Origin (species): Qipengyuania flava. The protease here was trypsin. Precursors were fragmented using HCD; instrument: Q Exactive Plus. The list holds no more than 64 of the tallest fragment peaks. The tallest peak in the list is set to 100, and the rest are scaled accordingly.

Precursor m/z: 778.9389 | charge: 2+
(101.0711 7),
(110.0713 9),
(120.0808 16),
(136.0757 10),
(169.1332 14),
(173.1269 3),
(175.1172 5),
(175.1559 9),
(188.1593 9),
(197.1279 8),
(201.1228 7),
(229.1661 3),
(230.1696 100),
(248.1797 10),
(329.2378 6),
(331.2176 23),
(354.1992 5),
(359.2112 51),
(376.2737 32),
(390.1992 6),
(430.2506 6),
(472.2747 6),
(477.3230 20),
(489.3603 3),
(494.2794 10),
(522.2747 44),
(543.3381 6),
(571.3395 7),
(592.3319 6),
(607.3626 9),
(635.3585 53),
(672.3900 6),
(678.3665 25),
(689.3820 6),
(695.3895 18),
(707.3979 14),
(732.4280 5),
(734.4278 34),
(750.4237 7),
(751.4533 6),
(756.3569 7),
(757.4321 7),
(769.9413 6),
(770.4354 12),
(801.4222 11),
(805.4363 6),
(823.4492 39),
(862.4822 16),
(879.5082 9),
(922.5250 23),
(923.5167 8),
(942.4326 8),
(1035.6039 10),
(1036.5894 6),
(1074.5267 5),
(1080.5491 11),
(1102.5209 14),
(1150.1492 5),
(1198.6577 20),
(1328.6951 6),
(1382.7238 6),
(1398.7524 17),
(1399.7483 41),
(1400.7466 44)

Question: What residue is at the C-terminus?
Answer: Lysine [K].

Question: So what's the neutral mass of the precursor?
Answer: 1555.863 Da, found by subtracting 1.00728 from the m/z and multiplying the difference by 2.

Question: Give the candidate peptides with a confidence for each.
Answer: (tmt)-EYLVQW(diox)TK(tmt) (prob. 0.90)

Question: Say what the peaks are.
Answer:
m/z 376.27: y1
m/z 477.32: y2
m/z 695.39: y3
m/z 823.45: y4
m/z 922.53: y5
m/z 1035.60: y6
m/z 1198.66: y7
m/z 359.21: b1
m/z 522.27: b2
m/z 635.36: b3
m/z 734.43: b4
m/z 862.48: b5
m/z 1080.55: b6
m/z 678.37: y3-NH3
m/z 805.44: y4-H2O
m/z 331.22: a1
m/z 494.28: a2
m/z 607.36: a3
m/z 769.94: prec-H2O(2+)
m/z 101.07: immonium Q
m/z 136.08: immonium Y
m/z 230.17: cleaved tag

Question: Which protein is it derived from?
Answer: Phosphate ABC transporter substrate-binding protein (D0Y83_10055, A0A3T1CID2), residues 301 to 308.

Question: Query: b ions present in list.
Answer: b1, b2, b3, b4, b5 and b6.

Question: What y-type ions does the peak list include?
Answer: y1, y2, y3, y4, y5, y6 and y7.